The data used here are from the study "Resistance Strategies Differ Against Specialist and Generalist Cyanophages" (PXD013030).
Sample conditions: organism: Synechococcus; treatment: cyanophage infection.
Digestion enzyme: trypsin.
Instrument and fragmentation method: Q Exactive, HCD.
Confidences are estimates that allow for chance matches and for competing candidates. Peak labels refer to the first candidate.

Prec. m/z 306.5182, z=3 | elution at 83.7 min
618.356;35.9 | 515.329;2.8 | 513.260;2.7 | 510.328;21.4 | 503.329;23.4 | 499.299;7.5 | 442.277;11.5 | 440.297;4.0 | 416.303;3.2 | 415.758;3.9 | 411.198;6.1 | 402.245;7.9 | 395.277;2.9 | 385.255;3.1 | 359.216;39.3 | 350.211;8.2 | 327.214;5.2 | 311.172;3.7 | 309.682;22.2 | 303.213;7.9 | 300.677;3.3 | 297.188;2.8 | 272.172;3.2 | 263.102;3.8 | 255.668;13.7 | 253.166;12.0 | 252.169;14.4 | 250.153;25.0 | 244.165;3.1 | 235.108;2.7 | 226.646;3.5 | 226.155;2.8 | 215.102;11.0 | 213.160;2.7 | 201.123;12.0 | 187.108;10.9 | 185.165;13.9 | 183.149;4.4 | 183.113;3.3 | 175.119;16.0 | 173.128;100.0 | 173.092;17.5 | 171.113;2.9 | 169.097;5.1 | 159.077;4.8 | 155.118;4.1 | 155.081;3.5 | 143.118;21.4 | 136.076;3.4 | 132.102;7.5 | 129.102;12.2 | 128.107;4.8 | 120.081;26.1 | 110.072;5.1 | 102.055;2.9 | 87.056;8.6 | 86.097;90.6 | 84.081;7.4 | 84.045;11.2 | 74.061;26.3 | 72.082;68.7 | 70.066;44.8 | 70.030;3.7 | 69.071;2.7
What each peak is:
* 72.082 = immonium V
* 84.081 = immonium K-NH3
* 86.097 = immonium L/I
* 173.128 = a(2)
* 175.119 = y(1)
* 183.113 = b(2)-H2O
* 185.165 = LV-CO internal
* 187.108 = VD-CO internal
* 201.123 = b(2)
* 213.160 = LV internal
* 215.102 = VD internal
* 252.169 = y(4)^2
* 300.677 = y(5)-H2O^2
* 303.213 = y(2)
* 309.682 = y(5)^2
* 350.211 = y(6)-H2O^2
* 359.216 = y(6)^2
* 415.758 = y(7)^2
* 503.329 = y(4)
* 618.356 = y(5)
Putative peptide: SLVDSIKR (0.99)
Chemical formula: C39H72N12O13
Theoretical neutral mass: 916.5342 Da
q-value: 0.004
Measured neutral mass: 916.533 Da
Specificity: one end was not made by the enzyme
Order not shown by the fragments: S5-I6